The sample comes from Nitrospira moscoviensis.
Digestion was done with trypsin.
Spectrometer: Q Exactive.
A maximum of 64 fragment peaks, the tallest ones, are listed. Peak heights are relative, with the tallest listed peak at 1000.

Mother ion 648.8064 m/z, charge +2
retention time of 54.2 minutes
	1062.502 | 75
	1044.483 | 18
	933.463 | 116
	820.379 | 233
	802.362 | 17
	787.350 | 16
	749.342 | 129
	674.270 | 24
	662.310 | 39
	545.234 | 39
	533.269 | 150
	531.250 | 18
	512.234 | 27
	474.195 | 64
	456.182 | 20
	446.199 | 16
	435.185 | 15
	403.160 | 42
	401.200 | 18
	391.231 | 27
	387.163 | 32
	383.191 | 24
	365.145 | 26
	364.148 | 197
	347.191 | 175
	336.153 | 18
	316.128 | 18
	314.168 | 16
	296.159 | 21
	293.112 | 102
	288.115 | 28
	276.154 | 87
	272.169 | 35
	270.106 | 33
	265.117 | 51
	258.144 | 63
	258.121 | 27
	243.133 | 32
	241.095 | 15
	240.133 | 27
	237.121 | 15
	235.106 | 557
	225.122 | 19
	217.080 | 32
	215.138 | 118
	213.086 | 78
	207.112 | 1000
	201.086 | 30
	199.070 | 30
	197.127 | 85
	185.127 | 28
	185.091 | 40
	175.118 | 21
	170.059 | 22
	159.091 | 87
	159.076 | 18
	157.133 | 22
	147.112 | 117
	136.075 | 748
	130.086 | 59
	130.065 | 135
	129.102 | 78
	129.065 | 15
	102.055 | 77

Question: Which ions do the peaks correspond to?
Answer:
  207.11 a2
  136.08 immonium Y
  235.11 b2
  820.38 y7
  364.15 b3
  347.19 y3
  533.27 y4
  749.34 y6
  215.14 int(EI-CO)
  147.11 y1
  933.46 y8
  293.11 int(YE)
  276.15 y2
  159.09 immonium W
  129.10 y1-H2O
  102.06 immonium E
  1062.50 y9
  474.20 int(ASEW)
  258.14 y2-H2O
  130.09 y1-NH3
  265.12 int(YE-CO)
  403.16 int(SEW)
  662.31 y5
  270.11 int(ASE-H2O)
  387.16 int(EWA)
  217.08 int(SE)
  243.13 int(EI)
  199.07 int(SE-H2O)
  201.09 int(AE)
  185.13 int(IA)
  288.12 int(ASE)
  258.12 int(WA)
  157.13 int(IA-CO)
  296.16 int(EIA-H2O)
  225.12 int(EI-H2O)
  336.15 a3
  316.13 int(EW)
  401.20 int(EIAS)
  159.08 int(AS)
  802.36 y7-H2O
  314.17 int(EIA)

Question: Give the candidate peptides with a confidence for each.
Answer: AYEIASEWAEK
Estimated confidence: 99%
Not ruled out: -

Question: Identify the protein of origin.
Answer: Pyruvate:ferredoxin oxidoreductase gamma subunit (porC, A0A0K2G9G6), residues 211 to 221.

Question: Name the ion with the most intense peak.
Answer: Identity of m/z 207.112: a2 - the first 2 residues (AY), charge 1+, minus CO.

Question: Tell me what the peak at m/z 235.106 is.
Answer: Peak m/z 235.106 -> b2: the first 2 residues (AY), charge 1+.

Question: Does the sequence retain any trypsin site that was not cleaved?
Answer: None.